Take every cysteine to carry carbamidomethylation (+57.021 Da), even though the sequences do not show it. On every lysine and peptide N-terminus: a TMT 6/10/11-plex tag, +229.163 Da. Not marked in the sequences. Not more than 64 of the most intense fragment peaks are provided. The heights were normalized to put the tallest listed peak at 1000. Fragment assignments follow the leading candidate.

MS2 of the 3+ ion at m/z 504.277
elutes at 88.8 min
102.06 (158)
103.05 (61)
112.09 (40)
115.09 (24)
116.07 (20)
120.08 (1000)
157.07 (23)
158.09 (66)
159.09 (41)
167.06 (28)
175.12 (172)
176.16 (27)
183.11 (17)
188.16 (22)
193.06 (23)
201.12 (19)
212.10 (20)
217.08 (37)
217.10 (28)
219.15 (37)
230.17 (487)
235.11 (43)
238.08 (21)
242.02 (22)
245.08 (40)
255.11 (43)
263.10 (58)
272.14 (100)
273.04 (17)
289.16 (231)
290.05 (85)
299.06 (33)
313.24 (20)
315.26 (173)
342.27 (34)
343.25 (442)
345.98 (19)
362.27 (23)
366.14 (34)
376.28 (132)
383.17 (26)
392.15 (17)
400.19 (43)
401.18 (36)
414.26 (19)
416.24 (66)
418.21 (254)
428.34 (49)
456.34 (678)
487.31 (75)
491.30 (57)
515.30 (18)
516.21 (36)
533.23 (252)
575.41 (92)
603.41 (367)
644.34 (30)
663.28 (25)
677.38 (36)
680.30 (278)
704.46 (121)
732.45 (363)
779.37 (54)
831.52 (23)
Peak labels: 175.12 y1 +R | 289.16 y2 +N | 418.21 y3 +E | 533.23 y4 +D | 680.30 y5 +F | 779.37 y6 +V | 343.25 b1 +I | 456.34 b2 +L | 603.41 b3 +F | 732.45 b4 +E | 831.52 b5 +V | 158.09 y1-NH3 | 272.14 y2-NH3 | 400.19 y3-H2O | 401.18 y3-NH3 | 516.21 y4-NH3 | 663.28 y5-NH3 | 315.26 a1 | 428.34 a2 | 575.41 a3 | 704.46 a4 | 217.08 DE-CO internal | 235.11 FD-CO internal | 245.08 DE internal | 263.10 FD internal | 392.15 FDE internal | 102.06 imm E | 112.09 imm R-NH3 | 120.08 imm F | 230.17 intact tag
Candidates: {"ILFEVFDENR": "very likely"}
Modifications: only the fixed ones
Formula: C67[13C]4H108N15[15N]O20
Bonds covered: 9 of 9
Observed mass: 1509.809 Da
Order not fixed by the main ion series: none

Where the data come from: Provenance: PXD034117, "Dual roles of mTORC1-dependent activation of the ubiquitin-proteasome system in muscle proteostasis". The sample was prepared from Mus musculus. Sample conditions: material: skeletal muscle. Cleaved with trypsin. The spectra were recorded on Q Exactive HF.